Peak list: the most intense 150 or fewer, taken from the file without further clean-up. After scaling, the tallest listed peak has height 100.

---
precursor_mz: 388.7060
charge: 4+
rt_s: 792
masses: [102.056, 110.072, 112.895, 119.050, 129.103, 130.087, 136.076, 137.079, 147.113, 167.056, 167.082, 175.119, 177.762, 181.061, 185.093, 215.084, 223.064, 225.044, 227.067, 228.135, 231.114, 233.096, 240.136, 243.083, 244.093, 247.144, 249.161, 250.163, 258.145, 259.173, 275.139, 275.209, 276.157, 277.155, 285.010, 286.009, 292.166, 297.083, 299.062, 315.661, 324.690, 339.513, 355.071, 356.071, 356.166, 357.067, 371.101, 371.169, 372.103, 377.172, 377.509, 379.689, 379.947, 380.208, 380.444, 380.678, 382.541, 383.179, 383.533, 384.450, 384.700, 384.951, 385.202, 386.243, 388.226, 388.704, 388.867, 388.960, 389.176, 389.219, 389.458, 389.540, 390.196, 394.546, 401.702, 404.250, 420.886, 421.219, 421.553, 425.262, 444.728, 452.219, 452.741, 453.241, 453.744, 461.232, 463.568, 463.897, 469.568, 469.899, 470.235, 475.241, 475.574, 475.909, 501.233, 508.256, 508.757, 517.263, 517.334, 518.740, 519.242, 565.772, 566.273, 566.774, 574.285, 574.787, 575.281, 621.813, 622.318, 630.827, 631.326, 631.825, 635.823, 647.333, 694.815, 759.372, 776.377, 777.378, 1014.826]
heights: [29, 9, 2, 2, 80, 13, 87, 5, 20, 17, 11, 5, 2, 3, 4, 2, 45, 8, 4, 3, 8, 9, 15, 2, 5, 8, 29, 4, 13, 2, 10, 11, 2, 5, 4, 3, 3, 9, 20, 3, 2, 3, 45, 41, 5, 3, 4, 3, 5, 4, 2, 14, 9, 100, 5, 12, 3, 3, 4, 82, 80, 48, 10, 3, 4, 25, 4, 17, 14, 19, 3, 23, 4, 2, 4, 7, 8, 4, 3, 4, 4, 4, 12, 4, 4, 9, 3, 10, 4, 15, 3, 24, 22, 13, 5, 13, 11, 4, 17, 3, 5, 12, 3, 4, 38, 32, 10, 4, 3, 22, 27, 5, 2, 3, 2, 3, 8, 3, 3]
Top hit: KYLNEKEKENEK 0.99
Calculated mass: 1550.7940 Da; Taxon: Homo sapiens; Residues the ladder does not order: E9-N10
Interpreted peaks:
- 102.056: Imm-E
- 129.103: y1-H2O
- 130.087: y1-NH3
- 136.076: Imm-Y
- 137.079: Imm-Y+i
- 147.113: y1
- 228.135: LN internal
- 244.093: NE internal
- 249.161: YL-CO internal
- 250.163: YL-CO internal+i
- 258.145: y2-H2O
- 275.139: b2-NH3
- 276.157: y2
- 277.155: YL internal
- 292.166: b2
- 379.689: y6-H2O^2
- 380.208: b6-NH3^2
- 384.450: precursor-NH3^4
- 384.700: precursor-NH3^4+i
- 384.951: precursor-NH3^4+2i
- 385.202: precursor-NH3^4+3i
- 386.243: KEK internal
- 388.704: precursor^4
- 420.886: y10^3
- 421.219: y10^3+i
- 421.553: y10^3+2i
- 444.728: b7-NH3^2
- 452.741: y7^2
- 453.241: y7^2+i
- 475.241: y11^3
- 475.574: y11^3+i
- 475.909: y11^3+2i
- 501.233: y4-H2O
- 508.256: y8-H2O^2
- 508.757: y8-H2O^2+i
- 517.263: y8^2
- 519.242: y4
- 565.772: y9-NH3^2
- 566.273: y9-NH3^2+i
- 574.285: y9^2
- 574.787: y9^2+i
- 630.827: y10^2
- 631.326: y10^2+i
- 631.825: y10^2+2i
- 647.333: y5
- 776.377: y6
- 777.378: y6+i

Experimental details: Sample origin: Homo sapiens. Recorded for this sample: strain: HUVEC; material: endothelial cell lysate immunoprecipitate; treatment: untreated; time: 0 min; extract: control IP (mouse IgG); method: nanoLC-MS/MS Q Exactive, label-free DDA. Peptides were generated by digestion with trypsin. Fragmented by HCD.